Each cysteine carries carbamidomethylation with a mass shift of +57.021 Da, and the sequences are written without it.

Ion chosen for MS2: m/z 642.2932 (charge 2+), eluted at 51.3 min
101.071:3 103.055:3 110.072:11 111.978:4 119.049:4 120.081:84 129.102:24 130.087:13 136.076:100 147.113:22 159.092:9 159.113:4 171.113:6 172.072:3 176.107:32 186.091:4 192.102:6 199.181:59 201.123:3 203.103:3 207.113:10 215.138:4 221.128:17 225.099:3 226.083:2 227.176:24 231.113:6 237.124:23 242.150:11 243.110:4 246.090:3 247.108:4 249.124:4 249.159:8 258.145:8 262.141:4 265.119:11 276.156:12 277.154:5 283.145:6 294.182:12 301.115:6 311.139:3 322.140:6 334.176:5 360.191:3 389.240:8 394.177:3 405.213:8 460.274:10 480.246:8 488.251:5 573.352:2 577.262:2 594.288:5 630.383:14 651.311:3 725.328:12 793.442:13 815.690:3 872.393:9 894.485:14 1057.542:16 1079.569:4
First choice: FTYFMNGEFK [99%]
PTMs: none | Monoisotopic mass: 1282.5692 Da | Bond coverage: 7 of 9 | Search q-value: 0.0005 | Stretches of unproven order: F1-T2, G7-E8
Assignments: 120.081 -> immonium F; 129.102 -> y1-H2O; 130.087 -> y1-NH3; 136.076 -> immonium Y; 147.113 -> y1; 172.072 -> internal NG; 221.128 -> a2; 231.113 -> b2-H2O; 237.124 -> internal TY-CO; 246.090 -> internal MN; 247.108 -> internal TY-H2O; 249.124 -> b2; 265.119 -> internal TY; 277.154 -> y2-NH3; 283.145 -> internal YF-CO; 294.182 -> y2; 301.115 -> internal NGE; 311.139 -> internal YF; 394.177 -> b3-H2O; 405.213 -> y3-H2O; 480.246 -> y4; 577.262 -> y5-NH3; 594.288 -> y5; 725.328 -> y6; 872.393 -> y7
Probable second peptide in the scan: ILYTYGLALEK [z=2] - 227.176 -> b2; 276.156 -> y2; 389.240 -> y3; 460.274 -> y4; 630.383 -> y6; 793.442 -> y7

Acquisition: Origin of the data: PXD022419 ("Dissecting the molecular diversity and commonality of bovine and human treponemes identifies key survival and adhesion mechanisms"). Sample details: organism: Treponema pedis; material: cell pellet. Protein cleavage by trypsin. Which instrument? Q Exactive.